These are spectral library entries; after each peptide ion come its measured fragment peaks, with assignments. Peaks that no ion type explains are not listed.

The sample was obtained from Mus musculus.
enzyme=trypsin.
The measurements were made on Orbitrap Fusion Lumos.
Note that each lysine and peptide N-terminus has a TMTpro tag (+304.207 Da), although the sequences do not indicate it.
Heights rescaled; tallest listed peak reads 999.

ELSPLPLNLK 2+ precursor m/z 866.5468
183.149 (104) internal PL-CO
211.144 (70) internal PL
305.214 (264) tag ion
325.188 (154) internal PLN
406.262 (138) a1+
434.257 (618) b1+
438.269 (53) internal LPLN
451.320 (685) y1+
519.347 (94) a2+
547.341 (423) b2+
564.405 (238) y2+
606.376 (133) a3+
616.361 (103) b3-H2O+
634.373 (803) b3+
678.449 (288) y3+
713.411 (67) b4-H2O+
816.515 (213) a5+
844.511 (512) b5+
888.585 (999) y5+
1098.721 (301) y7+
1168.697 (78) b8+
1185.754 (104) y8+
1281.780 (114) b9+
1298.838 (96) y9+
Confidence: 0.99

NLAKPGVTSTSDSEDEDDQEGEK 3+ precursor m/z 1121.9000
254.150 (39) internal PGV
305.214 (317) tag ion
391.264 (45) a1+
419.257 (338) b1+
451.320 (438) y1+
504.347 (249) a2+
532.342 (251) b2+
575.383 (57) a3+
580.363 (112) y2+
595.382 (128) b6++
603.379 (372) b3+
617.431 (54) internal LAK
637.385 (451) y3+
644.915 (216) b7++
729.951 (46) b9-H2O++
738.958 (42) b9++
766.425 (238) y4+
876.470 (63) y5-H2O+
877.462 (199) y5-NH3+
894.486 (204) y5+
1007.689 (118) a4+
1009.515 (213) y6+
1035.681 (999) b4+
1115.900 (35) parent-H2O+++
1116.235 (94) parent-NH3+++
1124.539 (135) y7+
1178.096 (41) b17++
1189.760 (35) b6+
1253.581 (149) y8+
1260.831 (97) a7+
1288.829 (55) b7+
1368.609 (134) y9+
1389.873 (108) b8+
1577.956 (44) b10+
1584.686 (147) y11+
1780.013 (170) b12+
1786.736 (53) y13+
2111.120 (86) b15+
Confidence: 0.99

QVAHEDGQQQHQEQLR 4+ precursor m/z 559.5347
110.071 (999) Imm-H
158.092 (58) y1-NH3+
175.118 (396) y1+
209.103 (85) internal AH
239.113 (64) internal HE-CO
267.108 (115) internal HE
271.176 (60) y2-NH3+
288.202 (96) y2+
305.214 (73) tag ion
405.277 (77) a1+
416.261 (198) y3+
433.272 (819) b1+
504.346 (75) a2+
532.340 (700) b2+
545.303 (425) y4+
575.380 (75) a3+
603.377 (856) b3+
655.350 (70) y5-H2O+
656.336 (181) y5-NH3+
673.361 (790) y5+
712.441 (196) a4+
740.436 (246) b4+
810.419 (819) y6+
869.478 (195) b5+
921.452 (88) y7-NH3+
938.478 (204) y7+
984.505 (235) b6+
1049.508 (131) y8-NH3+
1066.534 (76) y8+
1118.062 (396) parent++
1141.588 (89) a8+
1169.584 (317) b8+
1234.595 (72) y10-NH3+
1251.615 (243) y10+
1297.642 (258) b9+
1349.617 (100) y11-NH3+
1366.642 (228) y11+
1425.702 (118) b10+
1477.672 (120) y12-H2O+
1495.682 (202) y12+
1615.722 (127) y13-NH3+
1632.744 (446) y13+
1690.815 (68) b12+
1703.781 (131) y14+
Confidence: 0.99

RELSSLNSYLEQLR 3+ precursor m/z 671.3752
136.075 (664) Imm-Y
158.092 (339) y1-NH3+
175.118 (999) y1+
288.201 (275) y2+
295.682 (321) b2++
416.261 (491) y3+
545.302 (729) y4+
573.331 (551) b2-NH3+
658.388 (704) y5+
665.695 (309) parent-NH3+++
734.403 (309) b10++
773.449 (348) b4-NH3+
821.450 (385) y6+
908.478 (679) y7+
1022.519 (744) y8+
1104.625 (374) b7+
1191.663 (578) b8+
1222.637 (407) y10+
1336.705 (254) b9-H2O+
1354.722 (584) b9+
1724.905 (379) b12+
Confidence: 0.99

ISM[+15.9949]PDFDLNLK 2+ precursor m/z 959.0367
305.213 (446) tag ion
390.303 (418) a1+
418.298 (999) b1+
451.319 (659) y1+
475.182 (102) internal PDFD
477.332 (76) a2+
505.329 (428) b2+
564.403 (351) y2+
588.366 (245) b3-CH4SO+
652.363 (280) b3+
678.446 (445) y3+
791.529 (390) y4+
800.447 (165) b5-CH4SO+
864.444 (145) b5+
906.555 (176) y5+
950.526 (114) parent-NH3++
1053.625 (196) y6+
1062.542 (374) b7-CH4SO+
1126.537 (149) b7+
1175.627 (128) b8-CH4SO+
1265.705 (474) y8+
1289.663 (213) b9-CH4SO+
1353.666 (88) b9+
1402.743 (111) b10-CH4SO+
1435.773 (344) y10-CH4SO+
Confidence: 0.99